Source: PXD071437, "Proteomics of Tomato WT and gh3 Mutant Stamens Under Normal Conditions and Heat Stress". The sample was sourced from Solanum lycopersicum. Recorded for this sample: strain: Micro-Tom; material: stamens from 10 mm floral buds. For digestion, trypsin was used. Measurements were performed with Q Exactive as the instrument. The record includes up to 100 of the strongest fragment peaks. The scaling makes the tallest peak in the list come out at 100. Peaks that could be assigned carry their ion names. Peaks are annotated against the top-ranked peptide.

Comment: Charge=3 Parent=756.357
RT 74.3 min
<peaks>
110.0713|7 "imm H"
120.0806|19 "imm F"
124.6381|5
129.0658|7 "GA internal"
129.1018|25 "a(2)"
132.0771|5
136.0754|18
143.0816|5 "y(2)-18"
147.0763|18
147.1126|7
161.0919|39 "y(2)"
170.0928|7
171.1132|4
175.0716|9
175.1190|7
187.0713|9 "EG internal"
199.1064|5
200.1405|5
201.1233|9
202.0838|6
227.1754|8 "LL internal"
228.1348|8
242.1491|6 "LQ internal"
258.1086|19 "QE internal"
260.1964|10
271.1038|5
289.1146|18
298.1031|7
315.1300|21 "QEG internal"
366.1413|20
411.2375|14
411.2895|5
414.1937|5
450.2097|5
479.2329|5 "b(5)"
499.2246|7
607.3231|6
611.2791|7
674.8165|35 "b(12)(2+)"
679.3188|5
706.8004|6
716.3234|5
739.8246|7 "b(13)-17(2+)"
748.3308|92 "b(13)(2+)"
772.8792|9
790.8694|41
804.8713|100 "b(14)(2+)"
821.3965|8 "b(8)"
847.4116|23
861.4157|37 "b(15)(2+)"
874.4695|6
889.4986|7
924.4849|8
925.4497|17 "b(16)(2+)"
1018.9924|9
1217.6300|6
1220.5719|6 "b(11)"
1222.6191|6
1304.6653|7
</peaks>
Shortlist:
1. VGQGHGVWHFDQM[Oxidation]LLQEGAAA (0.90)
Mods: oxidation on M13
Molecular formula: C100H147N29O30S
Calculated monoisotopic mass: 2266.0589 Da
Intensity explained: 57%
Bonds covered: 9 of 20
Observed mass: 2266.049 Da
Residues the ladder does not order: V1-H5, G6-W8, H9-D11, E17-A19